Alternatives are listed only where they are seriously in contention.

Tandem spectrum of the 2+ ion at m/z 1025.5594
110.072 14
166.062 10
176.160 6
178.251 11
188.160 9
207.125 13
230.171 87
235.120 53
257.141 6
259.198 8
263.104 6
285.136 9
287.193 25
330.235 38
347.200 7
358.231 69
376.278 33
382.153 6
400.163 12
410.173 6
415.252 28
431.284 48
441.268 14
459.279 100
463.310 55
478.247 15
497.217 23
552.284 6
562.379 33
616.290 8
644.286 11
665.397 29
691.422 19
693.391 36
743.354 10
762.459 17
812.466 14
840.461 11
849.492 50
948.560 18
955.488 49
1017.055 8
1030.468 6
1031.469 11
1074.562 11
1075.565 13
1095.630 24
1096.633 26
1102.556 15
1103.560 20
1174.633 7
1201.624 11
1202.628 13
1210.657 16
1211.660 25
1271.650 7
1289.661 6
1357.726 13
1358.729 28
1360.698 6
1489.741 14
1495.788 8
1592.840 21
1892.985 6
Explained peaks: {"376.278": "y1", "463.310": "y2", "562.379": "y3", "691.422": "y4", "762.459": "y5", "849.492": "y6", "948.560": "y7", "1095.630": "y8", "1210.657": "y9", "1357.726": "y10", "287.193": "b1", "358.231": "b2", "459.279": "b3", "693.391": "b5", "840.461": "b6", "955.488": "b7", "478.247": "b7²⁺", "1102.556": "b8", "1201.624": "b9", "441.268": "b3-H2O", "259.198": "a1", "330.235": "a2", "431.284": "a3", "665.397": "a5", "812.466": "a6", "1074.562": "a8", "1017.055": "precursor-NH3²⁺", "207.125": "internal PH-CO", "235.120": "internal PH", "257.141": "internal HF-CO", "263.104": "internal FD", "285.136": "internal HF", "400.163": "internal HFD", "410.173": "internal FDF", "497.217": "internal PHFD", "644.286": "internal PHFDF", "743.354": "internal PHFDFV", "110.072": "imm(H)", "230.171": "intact tag", "1075.565": "a8 13C", "1096.633": "y8 13C", "1103.560": "b8 13C", "1202.628": "b9 13C"}
Rank 1: (+229.16)-GATPHFDFVSAEVSK(+229.16)
Confidence: near certain
Other contenders: nothing close
Modified residues: a TMT 6/10/11-plex tag on the N-terminus and a TMT 6/10/11-plex tag on K15
Explained intensity: 82%
Species: Desulfitobacterium hafniense
Observed mass: 2049.104 Da
Residues whose order the peaks leave open: P4-H5

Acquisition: The sample is from Desulfitobacterium hafniense DCB-2. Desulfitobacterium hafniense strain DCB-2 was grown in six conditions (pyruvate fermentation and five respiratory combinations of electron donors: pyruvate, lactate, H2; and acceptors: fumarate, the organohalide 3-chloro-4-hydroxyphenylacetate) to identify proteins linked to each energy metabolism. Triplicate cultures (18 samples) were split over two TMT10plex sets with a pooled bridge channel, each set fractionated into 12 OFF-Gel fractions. The sample: strain: DCB-2; material: cells; extract: OFF-Gel peptide fraction; fraction: 05. Digestion: trypsin. Fragment spectra were generated by HCD and measured on Orbitrap Fusion Lumos.